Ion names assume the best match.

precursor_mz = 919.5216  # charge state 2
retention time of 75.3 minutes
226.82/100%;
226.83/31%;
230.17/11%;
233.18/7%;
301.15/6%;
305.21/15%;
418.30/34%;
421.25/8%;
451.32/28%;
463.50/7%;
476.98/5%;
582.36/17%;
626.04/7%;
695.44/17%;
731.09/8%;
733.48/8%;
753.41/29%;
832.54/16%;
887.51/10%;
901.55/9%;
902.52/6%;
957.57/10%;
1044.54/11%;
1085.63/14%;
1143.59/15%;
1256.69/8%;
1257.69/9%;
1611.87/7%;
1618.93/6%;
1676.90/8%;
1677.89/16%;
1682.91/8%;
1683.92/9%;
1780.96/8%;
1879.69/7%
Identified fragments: 451.32 y1 +K[TMTpro], 582.36 y2 +M, 695.44 y3 +I, 957.57 y5 +YV, 1085.63 y6 +Q, 1257.69 y8 +GN[Deamidated], 418.30 b1 +[TMTpro]-L, 753.41 b4 +YGN[Deamidated], 1044.54 b6 +QY, 1143.59 b7 +V, 1256.69 b8 +I, 305.21 whole tag
Sequence: [TMTpro]-LYGN[Deamidated]QYVIMK[TMTpro]
Estimated confidence: 99%
Modified residues: a TMTpro tag on the N-terminus, deamidation on N4 and a TMTpro tag on K10; Chemical formula: C73[13C]14H138N14[15N]4O22S; Backbone bonds with an ion: 8 of 9; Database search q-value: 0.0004; From protein: PhoH-like ATPase (phoH, Q6MPT0); Location: 195-204; Measured neutral mass: 1837.029 Da; Order not fixed by the main ion series: G3-N4

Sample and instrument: Protease: trypsin. Run on Orbitrap Fusion Lumos.